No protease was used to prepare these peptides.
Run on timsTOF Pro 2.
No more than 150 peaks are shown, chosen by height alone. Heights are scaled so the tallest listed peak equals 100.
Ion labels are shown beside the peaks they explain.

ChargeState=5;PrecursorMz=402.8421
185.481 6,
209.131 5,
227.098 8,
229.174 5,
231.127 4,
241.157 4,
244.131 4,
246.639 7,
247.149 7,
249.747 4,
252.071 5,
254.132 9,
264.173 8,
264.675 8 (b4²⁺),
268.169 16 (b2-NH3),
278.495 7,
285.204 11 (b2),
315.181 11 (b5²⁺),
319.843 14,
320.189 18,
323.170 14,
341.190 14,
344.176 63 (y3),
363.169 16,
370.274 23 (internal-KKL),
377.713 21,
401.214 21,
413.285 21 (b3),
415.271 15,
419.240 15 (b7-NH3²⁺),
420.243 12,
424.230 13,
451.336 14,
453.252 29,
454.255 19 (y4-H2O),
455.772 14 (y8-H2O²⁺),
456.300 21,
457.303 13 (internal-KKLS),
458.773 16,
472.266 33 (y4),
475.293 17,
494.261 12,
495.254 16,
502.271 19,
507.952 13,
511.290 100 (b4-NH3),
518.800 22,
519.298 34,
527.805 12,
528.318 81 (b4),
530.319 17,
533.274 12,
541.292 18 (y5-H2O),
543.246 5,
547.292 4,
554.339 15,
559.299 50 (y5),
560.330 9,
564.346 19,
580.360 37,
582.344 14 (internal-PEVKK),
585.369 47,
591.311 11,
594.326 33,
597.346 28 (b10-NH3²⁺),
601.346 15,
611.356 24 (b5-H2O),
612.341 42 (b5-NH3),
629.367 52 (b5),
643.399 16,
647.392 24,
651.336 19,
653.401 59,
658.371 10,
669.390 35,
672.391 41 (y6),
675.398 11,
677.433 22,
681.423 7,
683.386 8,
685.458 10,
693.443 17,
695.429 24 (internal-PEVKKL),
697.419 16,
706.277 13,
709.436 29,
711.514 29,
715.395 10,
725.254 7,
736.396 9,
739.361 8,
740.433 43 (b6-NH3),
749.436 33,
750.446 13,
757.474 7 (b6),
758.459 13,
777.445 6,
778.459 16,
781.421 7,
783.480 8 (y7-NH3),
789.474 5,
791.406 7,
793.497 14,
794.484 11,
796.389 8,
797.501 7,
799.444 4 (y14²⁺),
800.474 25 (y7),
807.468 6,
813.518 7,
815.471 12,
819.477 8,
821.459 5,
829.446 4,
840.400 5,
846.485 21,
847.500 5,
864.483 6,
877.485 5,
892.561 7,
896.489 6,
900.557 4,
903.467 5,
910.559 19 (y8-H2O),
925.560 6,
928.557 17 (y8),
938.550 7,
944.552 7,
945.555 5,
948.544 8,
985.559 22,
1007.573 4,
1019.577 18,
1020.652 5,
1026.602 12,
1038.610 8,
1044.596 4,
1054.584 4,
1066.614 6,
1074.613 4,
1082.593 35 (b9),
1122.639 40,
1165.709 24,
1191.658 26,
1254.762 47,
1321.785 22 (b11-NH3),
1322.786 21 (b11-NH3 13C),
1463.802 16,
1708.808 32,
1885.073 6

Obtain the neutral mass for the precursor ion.
Taking the proton mass 1.00728 off the m/z and then multiplying by 5 gives 2009.174 Da.

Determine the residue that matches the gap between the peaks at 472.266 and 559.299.
The observed gap, 87.033, agrees with the residue mass of serine (S), 87.032.

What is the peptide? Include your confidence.
KRKDTKPEVKKLSKPDL
Confidence in the match: very strong
Next best: -

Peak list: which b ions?
b2, b3, b4, b5, b6 and b9.

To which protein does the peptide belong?
Microtubule-associated protein 1A (Map1a, P34926), residues 448 to 464 (not unique: other genes encoding it, 2).

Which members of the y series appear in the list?
y3, y4, y5, y6, y7, y8 and y14.